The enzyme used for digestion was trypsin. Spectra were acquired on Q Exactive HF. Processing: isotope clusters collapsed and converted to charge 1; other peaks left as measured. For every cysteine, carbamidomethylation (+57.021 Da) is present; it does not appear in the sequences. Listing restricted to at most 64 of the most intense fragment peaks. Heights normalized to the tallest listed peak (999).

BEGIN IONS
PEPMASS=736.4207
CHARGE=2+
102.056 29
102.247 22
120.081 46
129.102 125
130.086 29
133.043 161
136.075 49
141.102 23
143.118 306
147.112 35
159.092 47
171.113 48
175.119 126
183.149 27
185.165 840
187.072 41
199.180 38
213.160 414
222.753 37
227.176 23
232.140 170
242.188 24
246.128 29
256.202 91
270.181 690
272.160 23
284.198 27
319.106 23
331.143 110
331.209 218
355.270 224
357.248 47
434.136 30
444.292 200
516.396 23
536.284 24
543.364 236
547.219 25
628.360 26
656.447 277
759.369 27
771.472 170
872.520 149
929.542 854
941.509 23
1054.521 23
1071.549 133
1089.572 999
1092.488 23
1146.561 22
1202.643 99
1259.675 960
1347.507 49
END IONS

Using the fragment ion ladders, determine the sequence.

Precursor m/z 736.4207 at 2+ works out to 1470.827 Da neutral mass.

Reading from the C-terminal end, the y series starts at water plus a proton (19.018):
y1 175.119: +156.101 = R
y2 232.140: +57.021 = G
y3 331.209: +99.069 = V
y4 444.292: +113.083 = L/I
y5 543.364: +99.072 = V
y6 656.447: +113.083 = L/I
y7 771.472: +115.025 = D
y8 872.520: +101.048 = T
y9 929.542: +57.022 = G
y10 1089.572: +160.030 = C(+57.02)
y12 1259.675: +170.103 = a gap that fits A + V, or G + L/I (order open)
Step from the last y ion to MH+: 212.16 = a gap that fits L/I + V (order open)

Stepping through the b ions from the N-terminus, beginning from a proton (1.007):
b2 213.160: +212.153 = a gap that fits L/I + V (order open)
b3 270.181: +57.021 = G

From b 270.181, y 1089.572 and the neutral mass: 113.09 = L/I

Combined: {212.153}GLCGTDLVLVGR. These steps give only the mass of each gap. L = Leu or Ile.

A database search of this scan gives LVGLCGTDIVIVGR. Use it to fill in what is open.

212.153 Da is LV, whose residues add up to 212.152.
Calculated mass 1470.823 Da; observed 1470.827 Da.

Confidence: 99%
Assigned peaks: 133.043 Imm-C(cam) | 143.118 GL-CO internal | 171.113 GL internal | 175.119 y1+ | 185.165 a2+ | 213.160 b2+ | 232.140 y2+ | 242.188 a3+ | 270.181 b3+ | 319.106 CGT internal | 331.143 GLC internal | 331.209 y3+ | 434.136 CGTD internal | 444.292 y4+ | 536.284 y10-H2O++ | 543.364 y5+ | 656.447 y6+ | 771.472 y7+ | 872.520 y8+ | 929.542 y9+ | 1089.572 y10+ | 1259.675 y12+